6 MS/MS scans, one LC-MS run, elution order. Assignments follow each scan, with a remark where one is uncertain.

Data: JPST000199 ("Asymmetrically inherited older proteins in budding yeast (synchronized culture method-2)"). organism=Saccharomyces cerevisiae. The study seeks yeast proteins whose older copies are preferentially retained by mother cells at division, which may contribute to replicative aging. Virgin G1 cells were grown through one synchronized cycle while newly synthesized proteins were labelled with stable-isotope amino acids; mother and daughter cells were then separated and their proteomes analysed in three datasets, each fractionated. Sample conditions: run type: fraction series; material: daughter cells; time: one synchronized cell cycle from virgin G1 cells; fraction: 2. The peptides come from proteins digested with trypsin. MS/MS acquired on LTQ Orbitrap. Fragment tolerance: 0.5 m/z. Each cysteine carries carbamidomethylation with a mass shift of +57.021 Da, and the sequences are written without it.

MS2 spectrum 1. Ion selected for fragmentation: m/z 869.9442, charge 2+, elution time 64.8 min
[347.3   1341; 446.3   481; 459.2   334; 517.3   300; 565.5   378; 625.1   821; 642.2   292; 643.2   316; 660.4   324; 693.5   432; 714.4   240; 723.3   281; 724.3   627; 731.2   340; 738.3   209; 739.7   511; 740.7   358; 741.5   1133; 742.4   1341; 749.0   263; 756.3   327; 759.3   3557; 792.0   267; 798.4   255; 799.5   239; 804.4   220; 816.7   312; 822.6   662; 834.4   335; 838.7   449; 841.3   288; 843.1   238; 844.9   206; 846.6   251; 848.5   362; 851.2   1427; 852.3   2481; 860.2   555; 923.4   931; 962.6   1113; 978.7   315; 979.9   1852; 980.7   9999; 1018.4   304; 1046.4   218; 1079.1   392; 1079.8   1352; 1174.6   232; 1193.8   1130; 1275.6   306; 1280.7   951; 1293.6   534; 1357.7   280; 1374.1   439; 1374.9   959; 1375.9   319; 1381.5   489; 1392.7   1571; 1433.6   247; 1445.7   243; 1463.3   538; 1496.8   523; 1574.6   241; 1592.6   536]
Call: IEDTSNVGTEQLVAEK(+6) [very high]
Theoretical neutral mass: 1737.8728 Da | Taxon: Saccharomyces cerevisiae
Annotated peaks:
m/z 565.5: y5
m/z 693.5: y6 +Q
m/z 822.6: y7 +E
m/z 923.4: y8 +T
m/z 980.7: y9 +G
m/z 1079.8: y10 +V
m/z 1193.8: y11 +N
m/z 1280.7: y12 +S
m/z 1496.8: y14 +DT
m/z 749.0: y14 2+
m/z 459.2: b4
m/z 660.4: b6 +SN
m/z 759.3: b7 +V
m/z 1046.4: b10 +GTE
m/z 1174.6: b11 +Q
m/z 962.6: y9-H2O
m/z 642.2: b6-H2O
m/z 643.2: b6-NH3
m/z 741.5: b7-H2O
m/z 742.4: b7-NH3
m/z 798.4: b8-H2O

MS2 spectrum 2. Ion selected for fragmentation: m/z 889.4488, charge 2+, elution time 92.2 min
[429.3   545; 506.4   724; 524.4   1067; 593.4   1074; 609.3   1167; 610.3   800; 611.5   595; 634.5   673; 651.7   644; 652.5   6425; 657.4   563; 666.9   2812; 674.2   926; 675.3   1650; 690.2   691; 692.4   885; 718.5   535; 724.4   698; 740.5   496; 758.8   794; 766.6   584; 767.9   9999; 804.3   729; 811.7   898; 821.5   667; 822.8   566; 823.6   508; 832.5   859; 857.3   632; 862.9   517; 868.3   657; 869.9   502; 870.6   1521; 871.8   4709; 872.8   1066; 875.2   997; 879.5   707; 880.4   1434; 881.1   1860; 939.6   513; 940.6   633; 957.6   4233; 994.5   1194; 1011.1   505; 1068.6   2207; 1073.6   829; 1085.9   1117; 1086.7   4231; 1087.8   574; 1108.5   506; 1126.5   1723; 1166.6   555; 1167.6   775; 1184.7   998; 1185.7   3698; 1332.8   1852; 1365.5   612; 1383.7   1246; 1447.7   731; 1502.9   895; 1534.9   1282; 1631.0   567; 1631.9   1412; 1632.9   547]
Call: NESDFVEALDK(+6)ELEK(+6) [very high]
Theoretical neutral mass: 1776.8820 Da | Taxon: Saccharomyces cerevisiae
Annotated peaks:
m/z 524.4: y4
m/z 957.6: y8
m/z 1086.7: y9 +E
m/z 1185.7: y10 +V
m/z 1332.8: y11 +F
m/z 666.9: y11 2+
m/z 1447.7: y12 +D
m/z 724.4: y12 2+
m/z 1534.9: y13 +S
m/z 767.9: y13 2+
m/z 832.5: y14 2+ +E
m/z 692.4: b6
m/z 821.5: b7 +E
m/z 1383.7: b12
m/z 506.4: y4-H2O
m/z 939.6: y8-H2O
m/z 940.6: y8-NH3
m/z 1068.6: y9-H2O
m/z 429.3: b4-NH3
m/z 674.2: b6-H2O
m/z 675.3: b6-NH3
m/z 804.3: b7-NH3
m/z 593.4: b5 or y10 2+
m/z 880.4: precursor-H2O 2+
m/z 1087.8: y9 13C

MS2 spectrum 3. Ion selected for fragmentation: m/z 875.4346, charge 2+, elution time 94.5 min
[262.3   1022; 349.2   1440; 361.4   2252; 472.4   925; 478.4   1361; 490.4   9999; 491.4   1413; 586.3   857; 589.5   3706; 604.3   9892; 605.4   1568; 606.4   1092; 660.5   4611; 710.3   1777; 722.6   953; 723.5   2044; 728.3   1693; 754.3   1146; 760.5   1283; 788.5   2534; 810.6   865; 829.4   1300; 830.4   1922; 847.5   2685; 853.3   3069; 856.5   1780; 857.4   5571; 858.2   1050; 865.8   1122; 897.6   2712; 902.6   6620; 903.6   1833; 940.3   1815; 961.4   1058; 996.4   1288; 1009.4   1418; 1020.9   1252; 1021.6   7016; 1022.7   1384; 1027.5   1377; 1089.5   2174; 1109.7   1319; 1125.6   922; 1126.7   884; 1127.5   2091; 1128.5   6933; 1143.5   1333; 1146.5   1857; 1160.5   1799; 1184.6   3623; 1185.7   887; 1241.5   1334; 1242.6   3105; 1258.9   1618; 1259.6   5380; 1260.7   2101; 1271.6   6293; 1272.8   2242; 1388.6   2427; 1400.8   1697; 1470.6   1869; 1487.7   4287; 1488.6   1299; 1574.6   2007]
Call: DFQSYIVSSLPGSTDK(+6) [low]
Annotated peaks:
m/z 723.5: y7
m/z 810.6: y8 +S
m/z 897.6: y9 +S
m/z 996.4: y10 +V
m/z 1109.7: y11 +I
m/z 1487.7: y14 +QSY
m/z 478.4: b4
m/z 754.3: b6 +YI
m/z 853.3: b7 +V
m/z 940.3: b8 +S
m/z 1027.5: b9 +S
m/z 1488.6: y14 13C

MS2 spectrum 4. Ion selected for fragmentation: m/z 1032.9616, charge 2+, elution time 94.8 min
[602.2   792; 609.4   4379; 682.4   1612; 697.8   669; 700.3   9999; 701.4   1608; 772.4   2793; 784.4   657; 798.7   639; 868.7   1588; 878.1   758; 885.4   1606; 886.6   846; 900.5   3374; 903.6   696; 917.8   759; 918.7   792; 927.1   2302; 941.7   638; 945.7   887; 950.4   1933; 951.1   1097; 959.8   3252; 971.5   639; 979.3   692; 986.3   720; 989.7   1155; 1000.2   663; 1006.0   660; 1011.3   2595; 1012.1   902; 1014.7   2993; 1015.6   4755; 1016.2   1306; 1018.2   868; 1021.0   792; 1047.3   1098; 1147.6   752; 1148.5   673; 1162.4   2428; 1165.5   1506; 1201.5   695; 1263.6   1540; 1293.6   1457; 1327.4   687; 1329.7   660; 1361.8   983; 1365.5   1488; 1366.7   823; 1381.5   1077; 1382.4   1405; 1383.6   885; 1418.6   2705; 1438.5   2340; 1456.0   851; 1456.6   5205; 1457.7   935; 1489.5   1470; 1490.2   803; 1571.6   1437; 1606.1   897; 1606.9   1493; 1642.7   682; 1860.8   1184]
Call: ENFYELTDFK(+6)YPSNYE [very low]
Annotated peaks:
m/z 609.4: y5
m/z 772.4: y6 +Y
m/z 1293.6: b10
m/z 1456.6: b11 +Y
m/z 878.1: b14 2+ +PSN
m/z 959.8: b15 2+ or y15-H2O 2+
m/z 1457.7: b11 13C

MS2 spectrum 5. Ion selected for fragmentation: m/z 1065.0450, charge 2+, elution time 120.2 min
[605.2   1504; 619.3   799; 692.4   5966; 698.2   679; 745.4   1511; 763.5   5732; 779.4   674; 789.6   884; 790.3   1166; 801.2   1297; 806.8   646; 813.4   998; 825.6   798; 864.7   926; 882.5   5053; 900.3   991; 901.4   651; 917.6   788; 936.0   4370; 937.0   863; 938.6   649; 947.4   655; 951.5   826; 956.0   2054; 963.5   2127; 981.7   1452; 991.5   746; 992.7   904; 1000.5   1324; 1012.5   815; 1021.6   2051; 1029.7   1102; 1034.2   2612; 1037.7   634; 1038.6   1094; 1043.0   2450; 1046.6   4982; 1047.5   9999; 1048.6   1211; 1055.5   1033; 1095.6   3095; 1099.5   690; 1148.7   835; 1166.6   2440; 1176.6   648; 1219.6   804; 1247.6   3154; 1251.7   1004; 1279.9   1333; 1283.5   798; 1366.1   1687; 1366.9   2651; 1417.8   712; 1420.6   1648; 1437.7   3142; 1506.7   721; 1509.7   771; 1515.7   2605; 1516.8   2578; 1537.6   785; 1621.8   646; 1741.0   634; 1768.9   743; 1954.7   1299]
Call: FAPIYEEIANVLASDESVR(+6) [very high]
Theoretical neutral mass: 2128.0784 Da | Taxon: Saccharomyces cerevisiae
Annotated peaks:
m/z 698.2: y6
m/z 882.5: y8 +LA
m/z 981.7: y9 +V
m/z 1095.6: y10 +N
m/z 1166.6: y11 +A
m/z 1279.9: y12 +I
m/z 1537.6: y14 +EE
m/z 956.0: y17 2+ +PIY
m/z 991.5: y18 2+ +A
m/z 963.5: b8
m/z 1148.7: b10 +AN
m/z 1247.6: b11 +V
m/z 1219.6: a11

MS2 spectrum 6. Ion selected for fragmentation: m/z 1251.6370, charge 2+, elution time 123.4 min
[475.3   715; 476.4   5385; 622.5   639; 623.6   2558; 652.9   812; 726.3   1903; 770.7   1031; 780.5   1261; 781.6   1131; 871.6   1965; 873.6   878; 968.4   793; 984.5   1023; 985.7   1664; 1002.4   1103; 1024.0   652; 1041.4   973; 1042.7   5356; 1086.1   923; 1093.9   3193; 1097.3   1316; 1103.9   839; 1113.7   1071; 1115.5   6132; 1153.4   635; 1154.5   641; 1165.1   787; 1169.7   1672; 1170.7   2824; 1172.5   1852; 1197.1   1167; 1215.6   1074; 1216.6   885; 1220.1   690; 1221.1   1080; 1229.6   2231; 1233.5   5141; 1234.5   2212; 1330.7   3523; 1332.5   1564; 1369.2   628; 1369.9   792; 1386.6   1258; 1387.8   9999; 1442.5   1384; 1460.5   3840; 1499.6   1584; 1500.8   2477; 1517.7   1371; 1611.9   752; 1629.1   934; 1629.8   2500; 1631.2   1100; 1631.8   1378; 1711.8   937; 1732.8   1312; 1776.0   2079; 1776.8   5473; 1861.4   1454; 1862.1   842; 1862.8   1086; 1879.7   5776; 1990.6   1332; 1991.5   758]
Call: DAEPVTIFEIGCGAGNTFFPILK(+6) [very high]
Theoretical neutral mass: 2501.2608 Da | Taxon: Saccharomyces cerevisiae
Annotated peaks:
m/z 476.4: y4
m/z 623.6: y5 +F
m/z 770.7: y6 +F
m/z 871.6: y7 +T
m/z 985.7: y8 +N
m/z 1042.7: y9 +G
m/z 1113.7: y10 +A
m/z 1170.7: y11 +G
m/z 1330.7: y12 +C
m/z 1387.8: y13 +G
m/z 1500.8: y14 +I
m/z 1629.8: y15 +E
m/z 1776.8: y16 +F
m/z 1093.9: y20 2+
m/z 726.3: b7
m/z 873.6: b8 +F
m/z 1002.4: b9 +E
m/z 1115.5: b10 +I
m/z 1172.5: b11 +G
m/z 1332.5: b12 +C
m/z 1460.5: b14 +GA
m/z 1517.7: b15 +G
m/z 1631.8: b16 +N
m/z 1732.8: b17 +T
m/z 1879.7: b18 +F
m/z 968.4: y8-NH3
m/z 1369.9: y13-H2O
m/z 1611.9: y15-H2O
m/z 984.5: b9-H2O
m/z 1154.5: b11-H2O
m/z 1499.6: b15-H2O
m/z 1862.8: b18-NH3